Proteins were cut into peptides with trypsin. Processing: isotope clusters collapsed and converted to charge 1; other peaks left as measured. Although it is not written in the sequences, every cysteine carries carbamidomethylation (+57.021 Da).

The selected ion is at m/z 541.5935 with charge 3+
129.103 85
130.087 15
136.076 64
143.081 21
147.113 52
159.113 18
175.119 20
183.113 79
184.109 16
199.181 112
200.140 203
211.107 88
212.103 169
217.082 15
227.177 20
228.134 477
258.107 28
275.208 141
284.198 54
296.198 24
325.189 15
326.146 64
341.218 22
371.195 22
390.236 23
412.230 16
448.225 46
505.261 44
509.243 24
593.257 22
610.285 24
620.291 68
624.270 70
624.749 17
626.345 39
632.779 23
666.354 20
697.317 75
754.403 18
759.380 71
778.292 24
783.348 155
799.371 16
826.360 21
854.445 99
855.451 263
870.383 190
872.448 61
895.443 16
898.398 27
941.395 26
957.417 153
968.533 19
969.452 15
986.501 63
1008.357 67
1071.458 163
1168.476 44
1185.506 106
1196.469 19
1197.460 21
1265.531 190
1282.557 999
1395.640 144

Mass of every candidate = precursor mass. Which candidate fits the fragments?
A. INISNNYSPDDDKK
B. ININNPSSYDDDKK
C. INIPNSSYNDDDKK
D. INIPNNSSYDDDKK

The answer is D.

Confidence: very strong, 99%
Interpreted peaks:
| m/z | ion |
|---|---|
| 129.103 | y1-H2O+ |
| 130.087 | y1-NH3+ |
| 136.076 | immonium Y |
| 147.113 | y1+ |
| 184.109 | PN-CO internal |
| 200.140 | a2+ |
| 211.107 | b2-NH3+ |
| 212.103 | PN internal |
| 228.134 | b2+ |
| 275.208 | y2+ |
| 325.189 | NIP internal |
| 326.146 | PNN internal |
| 341.218 | b3+ |
| 390.236 | y3+ |
| 505.261 | y4+ |
| 593.257 | y10++ |
| 620.291 | y5+ |
| 632.779 | y11-H2O++ |
| 666.354 | b6+ |
| 783.348 | y6+ |
| 870.383 | y7+ |
| 957.417 | y8+ |
| 1071.458 | y9+ |
| 1168.476 | y10-NH3+ |
| 1185.506 | y10+ |
| 1265.531 | y11-NH3+ |
| 1282.557 | y11+ |
| 1395.640 | y12+ |